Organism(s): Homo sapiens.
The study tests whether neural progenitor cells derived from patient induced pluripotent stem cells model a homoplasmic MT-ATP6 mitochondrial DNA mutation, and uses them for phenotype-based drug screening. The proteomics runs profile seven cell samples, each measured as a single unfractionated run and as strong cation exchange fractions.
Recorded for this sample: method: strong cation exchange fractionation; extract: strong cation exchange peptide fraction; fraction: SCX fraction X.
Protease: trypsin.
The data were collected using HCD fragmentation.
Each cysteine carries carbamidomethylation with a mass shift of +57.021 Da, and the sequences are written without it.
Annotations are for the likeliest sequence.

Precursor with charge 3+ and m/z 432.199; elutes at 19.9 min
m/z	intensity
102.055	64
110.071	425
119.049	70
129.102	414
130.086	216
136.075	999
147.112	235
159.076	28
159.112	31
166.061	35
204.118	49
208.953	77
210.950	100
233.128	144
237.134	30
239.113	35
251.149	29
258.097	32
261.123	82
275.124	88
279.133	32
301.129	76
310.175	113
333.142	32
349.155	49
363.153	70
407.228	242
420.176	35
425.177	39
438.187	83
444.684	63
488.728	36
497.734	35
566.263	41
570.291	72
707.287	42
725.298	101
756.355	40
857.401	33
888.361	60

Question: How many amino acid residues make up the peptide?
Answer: A total of 10 residues.

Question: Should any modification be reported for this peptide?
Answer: No, none to report.

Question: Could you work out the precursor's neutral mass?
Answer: Taking the proton mass 1.00728 off the m/z and then multiplying by 3 gives 1293.575 Da.

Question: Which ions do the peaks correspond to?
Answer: 147.112 -> y1; 310.175 -> y2; 407.228 -> y3; 204.118 -> y3++; 570.291 -> y4; 756.355 -> y6; 857.401 -> y7; 497.734 -> y8++; 566.263 -> y9++; 301.129 -> b2; 438.187 -> b3; 725.298 -> b6; 363.153 -> b6++; 888.361 -> b7; 444.684 -> b7++; 129.102 -> y1-H2O; 130.086 -> y1-NH3; 488.728 -> y8-H2O++; 420.176 -> b3-H2O; 707.287 -> b6-H2O; 159.076 -> internal TG; 233.128 -> internal YP-CO; 239.113 -> internal HT; 261.123 -> internal YP; 275.124 -> internal HH; 425.177 -> internal HTGE; 102.055 -> imm(E); 110.071 -> imm(H); 136.075 -> imm(Y)

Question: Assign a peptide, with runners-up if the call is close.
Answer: YHHTGEYPYK
Conf.: 99%
Alternative assignments: none found

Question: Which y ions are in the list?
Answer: y1, y2, y3, y4, y6, y7, y8 and y9.

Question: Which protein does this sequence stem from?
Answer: Zinc finger protein 574 (ZNF574, Q6ZN55), residues 599 to 608.